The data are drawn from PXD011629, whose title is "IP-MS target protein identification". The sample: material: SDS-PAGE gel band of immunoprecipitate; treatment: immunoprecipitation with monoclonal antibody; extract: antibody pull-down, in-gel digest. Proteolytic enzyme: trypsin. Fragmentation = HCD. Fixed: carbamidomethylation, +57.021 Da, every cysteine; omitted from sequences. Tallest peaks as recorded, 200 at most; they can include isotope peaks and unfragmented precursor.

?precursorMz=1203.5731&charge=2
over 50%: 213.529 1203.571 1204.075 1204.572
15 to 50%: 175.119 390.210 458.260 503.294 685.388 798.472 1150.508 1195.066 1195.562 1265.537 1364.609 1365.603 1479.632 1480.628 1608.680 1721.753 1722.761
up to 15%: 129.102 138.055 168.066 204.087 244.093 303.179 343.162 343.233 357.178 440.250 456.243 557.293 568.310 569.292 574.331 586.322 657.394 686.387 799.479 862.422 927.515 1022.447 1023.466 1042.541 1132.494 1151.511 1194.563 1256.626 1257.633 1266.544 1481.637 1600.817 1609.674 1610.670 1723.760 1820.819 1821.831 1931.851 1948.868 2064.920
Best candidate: KTLDQVLEDVDQCCQALSQR 99%
Theoretical neutral mass: 2405.1315 Da
Bond coverage: 16 of 19
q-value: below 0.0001
From protein: Metaxin-2 (MTX2, O75431)
Position in protein: 177-196
Organism: Homo sapiens
Measured neutral mass: 2405.132 Da
Stretches of unproven order: K1-L3, C14-Q15
Matched peaks:
  175.119 y1
  244.093 int. DQ
  303.179 y2
  343.162 int. DQV
  343.233 b3
  357.178 int. LDQ
  390.210 y3
  440.250 b4-H2O
  456.243 int. LDQV
  458.260 b4
  503.294 y4
  568.310 b5-H2O
  569.292 b5-NH3
  574.331 y5
  586.322 b5
  657.394 a6
  685.388 b6
  686.387 b6 M+1
  798.472 b7
  799.479 b7 M+1
  862.422 y7
  927.515 b8
  1022.447 y8
  1023.466 y17-H2O^2
  1042.541 b9
  1132.494 y9-H2O
  1150.508 y9
  1151.511 y9 M+1
  1194.563 prec-H2O^2
  1195.066 prec-NH3^2
  1195.562 prec-NH3^2 M+1
  1203.571 prec^2
  1204.075 prec^2 M+1
  1204.572 prec^2 M+2
  1256.626 b11
  1257.633 b11 M+1
  1265.537 y10
  1266.544 y10 M+1
  1364.609 y11
  1365.603 y11 M+1
  1479.632 y12
  1480.628 y12 M+1
  1481.637 y12 M+2
  1608.680 y13
  1609.674 y13 M+1
  1610.670 y13 M+2
  1721.753 y14
  1722.761 y14 M+1
  1723.760 y14 M+2
  1820.819 y15
  1821.831 y15 M+1
  1931.851 y16-NH3
  1948.868 y16